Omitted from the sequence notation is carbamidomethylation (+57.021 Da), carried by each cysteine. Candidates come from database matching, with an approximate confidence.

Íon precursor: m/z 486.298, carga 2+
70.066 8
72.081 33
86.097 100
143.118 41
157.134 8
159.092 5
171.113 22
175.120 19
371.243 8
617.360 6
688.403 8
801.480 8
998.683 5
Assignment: AVLAELVTR
Est. probability: 0.99
Modified residues: none
Chemical formula: C43H78N12O13
Theoretical neutral mass: 970.5811 Da
Backbone bonds with an ion: 4 of 8
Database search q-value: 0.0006
Marked peaks:
72.081 → imm(V)
86.097 → imm(L/I)
143.118 → a2
171.113 → b2
175.120 → y1
617.360 → y5
688.403 → y6
801.480 → y7

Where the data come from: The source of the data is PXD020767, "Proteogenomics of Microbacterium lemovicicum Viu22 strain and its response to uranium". Sample origin: Microbacterium sp. LEw-1055. Experimental condition: strain: Viu22. Digestion was done with trypsin. The instrument used was Q Exactive HF.